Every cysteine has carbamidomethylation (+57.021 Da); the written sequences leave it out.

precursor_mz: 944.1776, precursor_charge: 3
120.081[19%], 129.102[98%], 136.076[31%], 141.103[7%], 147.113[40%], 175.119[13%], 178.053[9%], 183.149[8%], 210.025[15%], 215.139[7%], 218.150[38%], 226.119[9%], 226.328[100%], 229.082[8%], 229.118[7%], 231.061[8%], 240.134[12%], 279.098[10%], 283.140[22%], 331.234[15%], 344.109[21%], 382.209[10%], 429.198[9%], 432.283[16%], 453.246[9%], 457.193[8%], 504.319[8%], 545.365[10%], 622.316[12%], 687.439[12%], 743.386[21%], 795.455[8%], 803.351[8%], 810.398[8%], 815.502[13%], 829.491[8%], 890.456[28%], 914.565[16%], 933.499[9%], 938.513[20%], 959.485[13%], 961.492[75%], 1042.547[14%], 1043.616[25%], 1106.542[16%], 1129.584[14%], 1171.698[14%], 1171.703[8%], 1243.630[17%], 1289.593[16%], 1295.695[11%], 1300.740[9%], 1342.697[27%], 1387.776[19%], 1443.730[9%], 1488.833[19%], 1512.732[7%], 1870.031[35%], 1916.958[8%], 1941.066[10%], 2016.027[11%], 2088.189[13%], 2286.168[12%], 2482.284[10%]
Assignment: KLGGNCIFAPANVTSEKEVQAALTLAK
Match probability: 99%
Runners-up: n/a
Modifications: only the fixed ones
Calculated mass: 2829.5059 Da
Error: +1.8 ppm
Backbone bonds with an ion: 18 of 26
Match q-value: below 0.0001
Protein: 3-hydroxyacyl-CoA dehydrogenase type-2 (Hsd17b10, O70351)
Residues: 53-79
Order taken from the database: K1-I7, P10-A11
Peaks accounted for:
120.08: immonium F
129.10: y1-H2O
141.10: b3-H2O(2+)
147.11: y1
215.14: LT internal
218.15: y2
229.12: EV internal
240.13: APA internal
283.14: PAN internal
331.23: y3
382.21: PANV internal
432.28: y4
453.25: b5-NH3
545.37: y5
622.32: b12(2+)
687.44: y7
743.39: b7
815.50: y8
890.46: b8
914.57: y9
933.50: a9
938.51: precursor-NH3(3+)
961.49: b9
1043.62: y10
1129.58: b11
1171.70: y11
1243.63: b12
1300.74: y12
1342.70: b13
1387.78: y13
1443.73: b14
1488.83: y14
1870.03: y18
1916.96: b18
1941.07: y19
2016.03: b19
2286.17: b22
2482.28: b24-H2O

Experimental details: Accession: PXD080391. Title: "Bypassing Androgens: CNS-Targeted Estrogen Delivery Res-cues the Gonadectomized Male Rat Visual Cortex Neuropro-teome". The sample was obtained from Rattus norvegicus. The sample: strain: Brown Norway; material: visual cortex. Digestion: trypsin. The peptides were measured on Orbitrap Exploris 480.